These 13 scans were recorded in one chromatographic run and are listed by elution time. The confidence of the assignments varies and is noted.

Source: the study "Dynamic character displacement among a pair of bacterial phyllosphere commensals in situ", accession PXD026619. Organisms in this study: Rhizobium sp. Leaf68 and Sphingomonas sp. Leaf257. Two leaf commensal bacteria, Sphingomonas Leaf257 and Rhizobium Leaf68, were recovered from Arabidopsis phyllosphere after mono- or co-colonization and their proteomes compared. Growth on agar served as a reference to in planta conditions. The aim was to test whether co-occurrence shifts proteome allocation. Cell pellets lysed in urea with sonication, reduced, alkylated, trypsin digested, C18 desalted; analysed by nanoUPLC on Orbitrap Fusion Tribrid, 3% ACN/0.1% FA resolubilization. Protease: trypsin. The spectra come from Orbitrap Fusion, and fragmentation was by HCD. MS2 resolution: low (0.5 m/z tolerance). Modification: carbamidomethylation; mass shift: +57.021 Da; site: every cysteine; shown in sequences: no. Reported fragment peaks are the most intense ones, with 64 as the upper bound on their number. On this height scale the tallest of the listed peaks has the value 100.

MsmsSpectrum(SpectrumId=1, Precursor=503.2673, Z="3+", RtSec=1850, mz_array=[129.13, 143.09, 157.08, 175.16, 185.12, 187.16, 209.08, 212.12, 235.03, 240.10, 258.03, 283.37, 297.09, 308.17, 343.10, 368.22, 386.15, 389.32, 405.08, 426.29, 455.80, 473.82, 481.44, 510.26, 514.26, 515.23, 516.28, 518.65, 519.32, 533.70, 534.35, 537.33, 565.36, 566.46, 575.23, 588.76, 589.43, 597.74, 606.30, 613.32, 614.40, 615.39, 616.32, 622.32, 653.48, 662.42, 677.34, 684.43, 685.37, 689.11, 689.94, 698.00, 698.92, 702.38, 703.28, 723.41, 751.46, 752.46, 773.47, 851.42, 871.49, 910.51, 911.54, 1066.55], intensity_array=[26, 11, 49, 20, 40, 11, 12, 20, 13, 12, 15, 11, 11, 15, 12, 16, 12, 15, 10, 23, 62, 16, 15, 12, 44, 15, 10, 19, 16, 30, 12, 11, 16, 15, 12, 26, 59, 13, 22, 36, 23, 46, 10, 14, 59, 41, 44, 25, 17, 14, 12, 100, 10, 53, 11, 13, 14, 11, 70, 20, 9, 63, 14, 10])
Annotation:
175.16 → y1 +R
389.32 → y3 +TL
615.39 → y5 +PE
308.17 → y5^2
702.38 → y6 +S
773.47 → y7 +A
910.51 → y8 +H
455.80 → y8^2
1066.55 → y10 +GV
533.70 → y10^2
597.74 → y11^2 +Q
662.42 → y12^2 +E
698.00 → y13^2 +A
185.12 → b2 +LA
368.22 → b7^2
684.43 → y6-H2O
653.48 → y12-H2O^2
157.08 → a2 or y1-H2O
616.32 → y5+i
703.28 → y6+i
911.54 → y8+i
Leading candidate: LAEQGVHASPETLR
Match confidence: 99%
Molecular formula: C64H106N20O22
Theoretical neutral mass: 1506.7791 Da
Protein: Adenylosuccinate synthetase (purA, A0ABU5LM32)
Order not shown by the fragments: G5-V6, P10-E11, T12-L13

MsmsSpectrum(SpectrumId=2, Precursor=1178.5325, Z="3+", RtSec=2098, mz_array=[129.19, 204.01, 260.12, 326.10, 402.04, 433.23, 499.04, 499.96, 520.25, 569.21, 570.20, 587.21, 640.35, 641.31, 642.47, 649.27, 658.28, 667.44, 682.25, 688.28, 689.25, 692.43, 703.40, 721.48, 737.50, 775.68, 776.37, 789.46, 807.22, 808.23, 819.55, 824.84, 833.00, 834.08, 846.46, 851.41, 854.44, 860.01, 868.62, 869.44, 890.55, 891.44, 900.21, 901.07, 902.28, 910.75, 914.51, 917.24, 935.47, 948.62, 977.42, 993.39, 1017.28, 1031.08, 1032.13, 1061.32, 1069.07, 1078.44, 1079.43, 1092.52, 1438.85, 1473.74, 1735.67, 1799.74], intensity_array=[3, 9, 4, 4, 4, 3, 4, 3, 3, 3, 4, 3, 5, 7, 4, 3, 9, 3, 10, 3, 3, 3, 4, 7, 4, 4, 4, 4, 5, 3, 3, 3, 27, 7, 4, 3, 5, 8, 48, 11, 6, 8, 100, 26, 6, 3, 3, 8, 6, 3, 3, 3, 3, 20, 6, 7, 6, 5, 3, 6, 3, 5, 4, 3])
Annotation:
433.23 → y4
520.25 → y5 +S
649.27 → y6 +E
977.42 → y9 +AEQ
1473.74 → y15
851.41 → y17^2 +PM
900.21 → y18^2 +P
935.47 → y19^2 +A
1061.32 → y21^2 +HN
1438.85 → y28^2
260.12 → b3 +SGD
402.04 → b5 +AA
587.21 → b7 +NA
658.28 → b8 +A
833.00 → b17^2
1735.67 → b18 +A
868.62 → b18^2
917.24 → b19^2 +P
1031.08 → b21^2 +PM
569.21 → b7-H2O
570.20 → b7-NH3
640.35 → b8-H2O
641.31 → b8-NH3
Leading candidate: SGDAANAAPKNEATDHNAPPMPEGAAAAEQESGTQK
Match confidence: 90%
Molecular formula: C143H225N45O58S
Theoretical neutral mass: 3532.5761 Da
Order not shown by the fragments: S1-D3, N6-A7, P9-D15, H16-N17, P20-M21, P22-A27, A28-Q30, G33-K36

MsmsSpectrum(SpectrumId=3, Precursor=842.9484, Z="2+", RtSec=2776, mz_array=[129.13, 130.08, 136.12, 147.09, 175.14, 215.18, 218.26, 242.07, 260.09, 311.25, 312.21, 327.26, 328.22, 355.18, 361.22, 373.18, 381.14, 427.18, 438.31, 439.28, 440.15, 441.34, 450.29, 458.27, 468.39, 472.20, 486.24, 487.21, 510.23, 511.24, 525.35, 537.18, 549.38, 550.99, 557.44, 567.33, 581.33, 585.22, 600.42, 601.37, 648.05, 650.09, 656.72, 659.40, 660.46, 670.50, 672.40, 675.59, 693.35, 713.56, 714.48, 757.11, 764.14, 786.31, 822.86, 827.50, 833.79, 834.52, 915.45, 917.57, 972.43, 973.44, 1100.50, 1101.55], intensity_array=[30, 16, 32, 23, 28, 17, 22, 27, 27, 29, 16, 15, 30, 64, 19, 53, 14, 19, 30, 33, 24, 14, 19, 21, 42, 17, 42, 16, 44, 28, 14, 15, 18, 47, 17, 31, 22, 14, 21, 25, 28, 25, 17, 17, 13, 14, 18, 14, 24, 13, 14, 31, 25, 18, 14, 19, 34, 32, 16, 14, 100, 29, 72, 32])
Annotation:
147.09 → y1 +K
218.26 → y2 +A
381.14 → y3 +Y
438.31 → y4 +G
601.37 → y5 +Y
672.40 → y6 +A
786.31 → y7 +N
915.45 → y8 +E
972.43 → y9 +G
1100.50 → y10 +K
550.99 → y10^2
600.42 → y11^2 +V
764.14 → y14^2 +TLL
260.09 → b3 +SAT
373.18 → b4 +L
486.24 → b5 +L
585.22 → b6 +V
129.13 → y1-H2O
242.07 → b3-H2O
355.18 → b4-H2O
567.33 → b6-H2O
557.44 → a6
458.27 → a5 or y8^2
713.56 → b7 or y13^2
833.79 → precursor-H2O^2
136.12 → Y immonium
487.21 → b5+i
973.44 → y9+i
1101.55 → y10+i
Leading candidate: SATLLVKGENAYGYAK
Match confidence: 99%
Molecular formula: C76H121N19O24
Theoretical neutral mass: 1683.8832 Da
Order not shown by the fragments: S1-A2

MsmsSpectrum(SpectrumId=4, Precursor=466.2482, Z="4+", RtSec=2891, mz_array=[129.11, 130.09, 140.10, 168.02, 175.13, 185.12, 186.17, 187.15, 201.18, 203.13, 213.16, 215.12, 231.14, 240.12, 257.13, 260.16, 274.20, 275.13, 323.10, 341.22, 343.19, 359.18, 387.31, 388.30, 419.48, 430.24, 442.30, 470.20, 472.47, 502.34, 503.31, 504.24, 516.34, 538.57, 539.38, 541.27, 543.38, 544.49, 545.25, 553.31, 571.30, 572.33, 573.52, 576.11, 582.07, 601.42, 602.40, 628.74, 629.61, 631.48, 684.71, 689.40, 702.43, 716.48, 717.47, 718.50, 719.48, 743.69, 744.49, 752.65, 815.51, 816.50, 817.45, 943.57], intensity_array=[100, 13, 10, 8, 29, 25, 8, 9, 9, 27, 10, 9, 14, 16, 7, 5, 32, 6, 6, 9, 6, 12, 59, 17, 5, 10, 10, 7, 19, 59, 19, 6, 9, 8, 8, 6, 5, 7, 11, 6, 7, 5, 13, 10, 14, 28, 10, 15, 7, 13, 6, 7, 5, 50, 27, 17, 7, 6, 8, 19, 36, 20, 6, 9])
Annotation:
175.13 → y1 +R
274.20 → y2 +V
387.31 → y3 +L
502.34 → y4 +D
601.42 → y5 +V
716.48 → y6 +D
815.51 → y7 +V
943.57 → y8 +K
472.47 → y8^2
573.52 → y10^2 +AM
752.65 → y13^2 +TEQ
231.14 → b2 +TE
631.48 → b11^2
257.13 → y2-NH3
213.16 → b2-H2O
341.22 → b3-H2O
442.30 → b4-H2O
571.30 → b5-H2O
203.13 → a2
689.40 → a6
388.30 → y3+i
503.31 → y4+i
602.40 → y5+i
Leading candidate: TEKTEQAMKVDVDLVR
Match confidence: 99%
Molecular formula: C78H136N22O28S
Theoretical neutral mass: 1860.9615 Da
Order not shown by the fragments: T1-E2, T4-Q6, A7-M8

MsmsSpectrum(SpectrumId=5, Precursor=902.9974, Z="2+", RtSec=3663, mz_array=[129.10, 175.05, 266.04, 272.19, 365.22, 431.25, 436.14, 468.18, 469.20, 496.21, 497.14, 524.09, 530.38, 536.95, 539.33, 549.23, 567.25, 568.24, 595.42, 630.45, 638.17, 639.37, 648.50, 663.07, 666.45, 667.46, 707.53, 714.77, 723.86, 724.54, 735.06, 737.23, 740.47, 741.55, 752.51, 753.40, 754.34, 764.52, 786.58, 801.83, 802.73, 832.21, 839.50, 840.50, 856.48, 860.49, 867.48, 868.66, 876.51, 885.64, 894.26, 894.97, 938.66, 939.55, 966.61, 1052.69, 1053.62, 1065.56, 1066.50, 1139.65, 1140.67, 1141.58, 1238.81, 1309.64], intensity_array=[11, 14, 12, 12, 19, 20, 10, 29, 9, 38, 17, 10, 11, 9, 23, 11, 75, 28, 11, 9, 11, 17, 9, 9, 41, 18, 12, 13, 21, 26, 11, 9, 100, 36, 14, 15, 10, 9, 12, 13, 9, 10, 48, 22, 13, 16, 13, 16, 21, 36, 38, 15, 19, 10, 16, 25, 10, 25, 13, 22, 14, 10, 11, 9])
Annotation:
431.25 → y4
530.38 → y5 +V
740.47 → y7 +PI
839.50 → y8 +V
938.66 → y9 +V
1052.69 → y10 +N
1139.65 → y11 +S
1238.81 → y12 +V
1309.64 → y13 +A
752.51 → y15^2 +GH
496.21 → b5
567.25 → b6 +A
666.45 → b7 +V
753.40 → b8 +S
966.61 → b10 +NV
1065.56 → b11 +V
272.19 → y2-NH3
549.23 → b6-H2O
468.18 → a5
539.33 → a6
175.05 → y1 or a2
867.48 → b9 or y17^2
894.26 → precursor-H2O^2
497.14 → b5+i
568.24 → b6+i
667.46 → b7+i
741.55 → y7+i
754.34 → b8+i
840.50 → y8+i
939.55 → y9+i
1053.62 → y10+i
1066.50 → b11+i
1140.67 → y11+i
Leading candidate: AMVGHAVSNVVPIVAANR
Match confidence: 99%
Molecular formula: C78H133N25O22S
Theoretical neutral mass: 1803.9778 Da
Order not shown by the fragments: A1-V3, G4-H5, P12-I13, A15-R18

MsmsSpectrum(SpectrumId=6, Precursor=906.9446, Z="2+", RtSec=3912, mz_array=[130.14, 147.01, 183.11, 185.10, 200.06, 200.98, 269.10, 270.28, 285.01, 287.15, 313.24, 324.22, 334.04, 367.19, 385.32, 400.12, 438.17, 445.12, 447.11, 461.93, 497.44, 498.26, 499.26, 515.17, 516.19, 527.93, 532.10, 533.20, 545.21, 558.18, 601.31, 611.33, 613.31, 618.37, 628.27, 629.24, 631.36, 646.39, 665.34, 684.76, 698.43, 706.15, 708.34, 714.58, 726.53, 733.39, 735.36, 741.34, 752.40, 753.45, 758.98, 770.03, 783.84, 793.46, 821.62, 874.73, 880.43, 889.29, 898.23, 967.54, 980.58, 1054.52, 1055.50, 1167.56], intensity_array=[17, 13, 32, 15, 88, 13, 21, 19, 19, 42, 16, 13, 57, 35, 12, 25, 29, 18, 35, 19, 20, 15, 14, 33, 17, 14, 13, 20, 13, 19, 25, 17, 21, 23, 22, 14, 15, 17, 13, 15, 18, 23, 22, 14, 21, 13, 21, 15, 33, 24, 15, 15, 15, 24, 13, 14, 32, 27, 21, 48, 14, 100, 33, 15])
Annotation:
147.01 → y1 +K
367.19 → y3 +GY
438.17 → y4 +A
665.34 → y6 +NL
752.40 → y7 +S
880.43 → y8 +Q
967.54 → y9 +S
1054.52 → y10 +S
527.93 → y10^2
1167.56 → y11 +L
698.43 → y13^2 +DI
200.06 → b2 +AQ
287.15 → b3 +S
533.20 → b5 +MD
646.39 → b6 +I
735.36 → y7-NH3
183.11 → b2-NH3
269.10 → b3-H2O
400.12 → b4-H2O
515.17 → b5-H2O
628.27 → b6-H2O
741.34 → b7-H2O
618.37 → a6
898.23 → precursor-H2O^2
1055.50 → y10+i
Leading candidate: AQSMDILSSQSNLAGYK
Match confidence: 99%
Molecular formula: C76H125N21O28S
Theoretical neutral mass: 1811.8724 Da
Order not shown by the fragments: A1-Q2, N12-L13, G15-Y16

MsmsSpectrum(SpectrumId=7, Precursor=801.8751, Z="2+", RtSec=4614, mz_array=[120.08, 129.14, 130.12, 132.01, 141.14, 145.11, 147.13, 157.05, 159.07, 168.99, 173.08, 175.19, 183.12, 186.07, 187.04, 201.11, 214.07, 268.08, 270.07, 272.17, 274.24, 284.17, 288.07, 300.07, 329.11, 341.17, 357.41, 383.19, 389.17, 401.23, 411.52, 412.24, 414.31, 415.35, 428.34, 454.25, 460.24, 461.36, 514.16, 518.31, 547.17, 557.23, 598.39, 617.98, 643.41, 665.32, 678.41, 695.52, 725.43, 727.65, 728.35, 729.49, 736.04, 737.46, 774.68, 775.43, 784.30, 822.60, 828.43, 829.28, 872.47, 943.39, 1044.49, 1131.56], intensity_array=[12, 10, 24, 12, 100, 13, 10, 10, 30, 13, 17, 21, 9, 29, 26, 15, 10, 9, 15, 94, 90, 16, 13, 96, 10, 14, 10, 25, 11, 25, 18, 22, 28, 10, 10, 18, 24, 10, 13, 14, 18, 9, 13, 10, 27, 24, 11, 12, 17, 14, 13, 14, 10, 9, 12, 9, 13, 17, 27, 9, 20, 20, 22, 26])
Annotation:
175.19 → y1 +R
274.24 → y2 +V
389.17 → y3 +D
518.31 → y4 +E
665.32 → y5 +F
828.43 → y6 +Y
943.39 → y7 +D
1044.49 → y8 +T
1131.56 → y9 +S
300.07 → b2 +IW
401.23 → b3 +T
383.19 → b3-H2O
454.25 → b4-H2O
272.17 → a2
120.08 → F immonium
159.07 → W immonium
829.28 → y6+i
Leading candidate: IWTASTDYFEDVR
Match confidence: 99%
Molecular formula: C73H103N17O24
Theoretical neutral mass: 1601.7362 Da
Protein: Isoleucine--tRNA ligase (ileS, A0A7Y7QXP1)
Order not shown by the fragments: I1-W2

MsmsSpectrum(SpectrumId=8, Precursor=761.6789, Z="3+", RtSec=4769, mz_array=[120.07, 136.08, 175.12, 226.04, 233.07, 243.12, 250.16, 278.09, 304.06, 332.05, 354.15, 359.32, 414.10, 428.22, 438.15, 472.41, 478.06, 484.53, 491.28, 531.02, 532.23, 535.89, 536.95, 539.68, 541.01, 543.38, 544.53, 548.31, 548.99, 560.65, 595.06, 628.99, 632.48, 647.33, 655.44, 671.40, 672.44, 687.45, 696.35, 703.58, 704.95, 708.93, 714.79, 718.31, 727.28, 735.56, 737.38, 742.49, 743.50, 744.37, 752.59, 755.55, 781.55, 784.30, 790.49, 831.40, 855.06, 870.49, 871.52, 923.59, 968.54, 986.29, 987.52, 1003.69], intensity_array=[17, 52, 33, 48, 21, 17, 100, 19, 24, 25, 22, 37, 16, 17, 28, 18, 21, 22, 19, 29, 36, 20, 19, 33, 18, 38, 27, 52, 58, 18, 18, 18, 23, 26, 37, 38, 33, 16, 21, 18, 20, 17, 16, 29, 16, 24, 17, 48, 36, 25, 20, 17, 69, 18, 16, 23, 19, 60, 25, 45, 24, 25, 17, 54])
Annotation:
175.12 → y1 +R
304.06 → y2 +E
532.23 → y4 +VE
647.33 → y5 +D
718.31 → y6 +A
831.40 → y7 +I
968.54 → y8 +H
696.35 → y11^2 +EYM
781.55 → y13^2 +GL
923.59 → y16^2 +GNI
1003.69 → y17^2 +C
278.09 → b2 +NY
438.15 → b3 +C
727.28 → b12^2
687.45 → y11-H2O^2
250.16 → a2
136.08 → Y immonium
Leading candidate: NYCGNIGLEYMHIADVEER
Match confidence: 99%
Molecular formula: C97H147N27O33S2
Theoretical neutral mass: 2282.0096 Da
Order not shown by the fragments: N1-Y2, G4-I6, G7-L8, E9-M11, V16-E17

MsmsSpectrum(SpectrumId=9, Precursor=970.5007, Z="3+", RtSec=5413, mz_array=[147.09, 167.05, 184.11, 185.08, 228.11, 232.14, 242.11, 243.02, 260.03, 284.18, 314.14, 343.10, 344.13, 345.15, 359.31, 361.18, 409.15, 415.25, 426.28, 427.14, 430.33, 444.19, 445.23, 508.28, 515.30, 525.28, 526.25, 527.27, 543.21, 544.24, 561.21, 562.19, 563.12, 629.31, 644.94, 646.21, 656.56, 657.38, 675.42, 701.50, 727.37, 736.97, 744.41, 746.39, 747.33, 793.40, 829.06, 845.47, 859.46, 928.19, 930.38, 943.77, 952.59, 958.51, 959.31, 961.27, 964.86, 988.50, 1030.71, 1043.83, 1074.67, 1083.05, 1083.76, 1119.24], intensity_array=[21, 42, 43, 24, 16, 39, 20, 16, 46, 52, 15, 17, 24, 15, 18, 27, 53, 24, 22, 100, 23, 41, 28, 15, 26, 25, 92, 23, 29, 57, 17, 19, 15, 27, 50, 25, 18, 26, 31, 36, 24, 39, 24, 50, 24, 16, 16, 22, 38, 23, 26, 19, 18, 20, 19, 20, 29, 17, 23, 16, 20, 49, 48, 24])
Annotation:
147.09 → y1 +K
359.31 → y3 +LV
430.33 → y4 +A
629.31 → y6 +AQ
744.41 → y7 +D
859.46 → y8 +D
1083.05 → y20^2
260.03 → b2 +QM
361.18 → b3 +T
561.21 → b5 +TV
952.59 → b18^2
1083.76 → b20^2 +FD
228.11 → y2-H2O
988.50 → y9-H2O
242.11 → b2-H2O
343.10 → b3-H2O
344.13 → b3-NH3
444.19 → b4-H2O
543.21 → b5-H2O
544.24 → b5-NH3
657.38 → b6-NH3
232.14 → a2
701.50 → b13-H2O^2 or y13-H2O^2
727.37 → b7-H2O or y7-NH3
736.97 → b14-H2O^2 or y14-H2O^2
793.40 → b15-H2O^2 or y15-H2O^2
964.86 → precursor-H2O^3
Leading candidate: QMTTVLAPNVHNIAIEGNFDDAQALVK
Match confidence: 99%
Molecular formula: C127H205N35O41S
Theoretical neutral mass: 2908.4753 Da
Order not shown by the fragments: Q1-M2, T4-V5, L6-A7, P8-N18, A22-Q23, L25-V26

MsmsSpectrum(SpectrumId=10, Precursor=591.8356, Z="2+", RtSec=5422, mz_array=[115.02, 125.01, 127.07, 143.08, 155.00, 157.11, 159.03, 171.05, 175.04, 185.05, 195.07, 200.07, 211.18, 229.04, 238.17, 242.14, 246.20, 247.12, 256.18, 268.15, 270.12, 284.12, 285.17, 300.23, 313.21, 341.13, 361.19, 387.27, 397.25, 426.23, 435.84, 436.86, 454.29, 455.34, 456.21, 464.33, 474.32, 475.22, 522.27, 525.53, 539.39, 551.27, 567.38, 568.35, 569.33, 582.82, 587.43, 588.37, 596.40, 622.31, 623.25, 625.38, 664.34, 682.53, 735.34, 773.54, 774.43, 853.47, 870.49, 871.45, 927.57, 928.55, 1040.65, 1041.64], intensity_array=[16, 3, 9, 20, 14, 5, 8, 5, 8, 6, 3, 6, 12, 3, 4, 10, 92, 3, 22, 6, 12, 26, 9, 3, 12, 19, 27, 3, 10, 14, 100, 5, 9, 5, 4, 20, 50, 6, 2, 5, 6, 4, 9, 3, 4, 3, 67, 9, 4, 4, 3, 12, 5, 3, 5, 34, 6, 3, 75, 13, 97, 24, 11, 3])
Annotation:
175.04 → y1 +R
246.20 → y2 +A
361.19 → y3 +D
474.32 → y4 +I
587.43 → y5 +L
773.54 → y6 +W
387.27 → y6^2
870.49 → y7 +P
435.84 → y7^2
927.57 → y8 +G
464.33 → y8^2
1040.65 → y9 +L
143.08 → b2 +AA
256.18 → b3 +L
313.21 → b4 +G
596.40 → b6 +PW
157.11 → y1-H2O
569.33 → y5-H2O
853.47 → y7-NH3
238.17 → b3-H2O
115.02 → a2
582.82 → precursor-H2O^2
159.03 → W immonium
475.22 → y4+i
588.37 → y5+i
774.43 → y6+i
871.45 → y7+i
928.55 → y8+i
1041.64 → y9+i
Leading candidate: AALGPWLIDAR
Match confidence: 50%
Competing matches: AALGPWLLDAR - 50%

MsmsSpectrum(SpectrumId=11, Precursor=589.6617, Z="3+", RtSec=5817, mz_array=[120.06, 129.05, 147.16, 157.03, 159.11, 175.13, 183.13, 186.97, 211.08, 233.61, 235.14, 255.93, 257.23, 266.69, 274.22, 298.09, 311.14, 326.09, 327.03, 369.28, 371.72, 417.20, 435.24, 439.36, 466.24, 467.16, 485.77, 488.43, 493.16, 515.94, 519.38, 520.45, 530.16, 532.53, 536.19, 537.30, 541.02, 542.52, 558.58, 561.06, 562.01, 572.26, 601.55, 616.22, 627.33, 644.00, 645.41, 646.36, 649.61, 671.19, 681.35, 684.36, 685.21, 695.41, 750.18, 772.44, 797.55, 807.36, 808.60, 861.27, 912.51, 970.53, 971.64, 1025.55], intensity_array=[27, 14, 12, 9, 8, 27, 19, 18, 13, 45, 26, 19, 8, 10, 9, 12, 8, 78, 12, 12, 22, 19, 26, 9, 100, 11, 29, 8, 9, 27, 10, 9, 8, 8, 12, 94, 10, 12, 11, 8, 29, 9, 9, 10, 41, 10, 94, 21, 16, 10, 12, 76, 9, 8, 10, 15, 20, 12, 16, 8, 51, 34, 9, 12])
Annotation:
175.13 → y1 +R
369.28 → y3 +GH
466.24 → y4 +P
233.61 → y4^2
537.30 → y5 +A
684.36 → y6 +F
797.55 → y7 +L
912.51 → y8 +D
1025.55 → y9 +I
562.01 → y10^2 +P
235.14 → b2 +HP
435.24 → b4 +SI
266.69 → b5^2 +P
645.41 → b6 +L
371.72 → b7^2 +P
970.53 → b9 +ID
485.77 → b9^2
542.52 → b10^2 +L
417.20 → b4-H2O
627.33 → b6-H2O
120.06 → F immonium
467.16 → y4+i
646.36 → b6+i
685.21 → y6+i
971.64 → b9+i
Leading candidate: HPSIPLPIDLFAPGHR
Match confidence: 99%
Molecular formula: C83H127N23O20
Theoretical neutral mass: 1765.9628 Da
Order not shown by the fragments: H1-P2, S3-I4, G14-H15

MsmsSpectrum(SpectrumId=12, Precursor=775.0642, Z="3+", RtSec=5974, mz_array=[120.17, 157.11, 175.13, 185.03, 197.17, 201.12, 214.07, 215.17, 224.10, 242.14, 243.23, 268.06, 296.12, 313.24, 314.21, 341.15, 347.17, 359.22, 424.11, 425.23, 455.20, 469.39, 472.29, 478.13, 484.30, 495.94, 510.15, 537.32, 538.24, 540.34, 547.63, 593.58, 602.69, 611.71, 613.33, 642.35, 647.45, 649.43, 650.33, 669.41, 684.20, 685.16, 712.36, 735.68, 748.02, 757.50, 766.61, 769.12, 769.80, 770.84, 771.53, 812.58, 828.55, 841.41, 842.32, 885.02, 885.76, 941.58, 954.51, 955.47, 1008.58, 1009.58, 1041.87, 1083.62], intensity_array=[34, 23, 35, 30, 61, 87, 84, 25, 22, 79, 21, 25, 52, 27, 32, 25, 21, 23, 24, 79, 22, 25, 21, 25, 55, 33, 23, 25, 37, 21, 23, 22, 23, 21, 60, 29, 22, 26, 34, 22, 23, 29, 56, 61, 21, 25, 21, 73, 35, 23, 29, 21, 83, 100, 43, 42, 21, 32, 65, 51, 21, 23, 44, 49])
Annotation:
175.13 → y1 +R
347.17 → y3 +GD
484.30 → y4 +H
613.33 → y5 +E
712.36 → y6 +V
841.41 → y7 +E
954.51 → y8 +I
1083.62 → y9 +E
649.43 → y11^2 +LT
735.68 → y13^2 +TA
828.55 → y15^2 +DA
885.02 → y16^2 +L
941.58 → y17^2 +L
1041.87 → y19^2 +AE
242.14 → b2 +QL
313.24 → b3 +A
224.10 → b2-H2O
425.23 → b4-NH3
537.32 → b5-H2O
157.11 → y1-H2O or b3^2
1008.58 → b10-H2O or b19-H2O^2
769.12 → precursor-H2O^3
842.32 → y7+i
Leading candidate: QLAELLDATALTEIEVEHGDR
Match confidence: 99%
Molecular formula: C99H163N27O37
Theoretical neutral mass: 2322.1703 Da
Order not shown by the fragments: Q1-L2, D7-A8, T9-A10, L11-T12, G19-D20

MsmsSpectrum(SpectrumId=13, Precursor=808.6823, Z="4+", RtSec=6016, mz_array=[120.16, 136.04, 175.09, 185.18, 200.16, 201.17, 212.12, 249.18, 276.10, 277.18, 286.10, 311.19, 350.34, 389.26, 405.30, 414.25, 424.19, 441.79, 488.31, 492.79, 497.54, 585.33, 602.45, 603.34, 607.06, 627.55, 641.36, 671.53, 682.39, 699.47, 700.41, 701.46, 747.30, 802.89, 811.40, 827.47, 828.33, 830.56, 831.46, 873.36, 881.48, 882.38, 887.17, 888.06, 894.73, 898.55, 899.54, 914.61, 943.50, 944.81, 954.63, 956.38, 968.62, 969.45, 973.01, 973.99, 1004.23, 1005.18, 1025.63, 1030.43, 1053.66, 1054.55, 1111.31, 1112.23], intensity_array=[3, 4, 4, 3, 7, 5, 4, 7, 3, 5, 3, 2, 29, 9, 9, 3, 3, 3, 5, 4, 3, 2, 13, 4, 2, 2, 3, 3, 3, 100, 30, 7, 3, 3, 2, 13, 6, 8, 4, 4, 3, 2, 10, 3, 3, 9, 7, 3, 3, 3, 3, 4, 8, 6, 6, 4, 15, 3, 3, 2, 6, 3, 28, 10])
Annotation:
175.09 → y1 +R
276.10 → y2 +T
389.26 → y3 +I
488.31 → y4 +V
602.45 → y5 +N
699.47 → y6 +P
350.34 → y6^2
827.47 → y7 +Q
414.25 → y7^2
898.55 → y8 +A
277.18 → b2 +LY
424.19 → b3 +F
830.56 → b14^2
887.17 → b15^2 +L
968.62 → b16^2 +Y
1004.23 → b17^2 +A
1111.31 → b19^2 +VD
585.33 → y5-NH3
682.39 → y6-NH3
881.48 → y8-NH3
249.18 → a2
120.16 → F immonium
136.04 → Y immonium
603.34 → y5+i
700.41 → y6+i
828.33 → y7+i
Leading candidate: LYFTGLKDDVLEQHLYAVDIAQPNVITR
Match confidence: 99%
Molecular formula: C148H231N37O44
Theoretical neutral mass: 3230.6976 Da
Order not shown by the fragments: L1-Y2, T4-H14, V18-D19